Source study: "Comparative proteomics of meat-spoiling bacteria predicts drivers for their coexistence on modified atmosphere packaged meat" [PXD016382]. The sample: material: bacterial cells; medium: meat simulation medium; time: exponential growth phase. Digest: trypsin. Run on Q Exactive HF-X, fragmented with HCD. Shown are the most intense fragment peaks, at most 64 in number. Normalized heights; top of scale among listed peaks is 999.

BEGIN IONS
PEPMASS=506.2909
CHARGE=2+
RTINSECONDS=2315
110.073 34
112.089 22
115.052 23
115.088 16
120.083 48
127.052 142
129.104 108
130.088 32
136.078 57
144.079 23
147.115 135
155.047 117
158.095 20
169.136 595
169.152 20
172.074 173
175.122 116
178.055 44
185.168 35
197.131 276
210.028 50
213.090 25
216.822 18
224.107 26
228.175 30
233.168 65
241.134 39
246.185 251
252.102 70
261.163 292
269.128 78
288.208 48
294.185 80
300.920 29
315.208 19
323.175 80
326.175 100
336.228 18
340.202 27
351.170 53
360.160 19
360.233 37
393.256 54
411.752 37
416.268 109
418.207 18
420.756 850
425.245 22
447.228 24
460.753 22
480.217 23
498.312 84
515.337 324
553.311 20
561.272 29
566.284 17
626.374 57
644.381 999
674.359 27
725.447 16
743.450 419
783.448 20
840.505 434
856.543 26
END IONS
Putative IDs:
* GNPVEVQIR | 0.99
Precursor mass error: +16.2 ppm; Residues the ladder does not order: G1-N2
Assignments: 175.122 [y_1], 288.208 [y_2], 416.268 [y_3], 515.337 [y_4], 644.381 [y_5], 743.450 [y_6], 840.505 [y_7], 420.756 [y_7++], 172.074 [b_2], 269.128 [b_3], 158.095 [y_1-NH3], 498.312 [y_4-NH3], 626.374 [y_5-H2O], 725.447 [y_6-H2O], 411.752 [y_7-H2O++], 155.047 [b_2-NH3], 252.102 [b_3-NH3], 351.170 [b_4-NH3], 480.217 [b_5-NH3], 144.079 [a_2], 241.134 [a_3], 169.136 [int PV-CO], 197.131 [int PV], 326.175 [int PVE], 425.245 [int PVEV], 112.089 [imm(R-NH3)]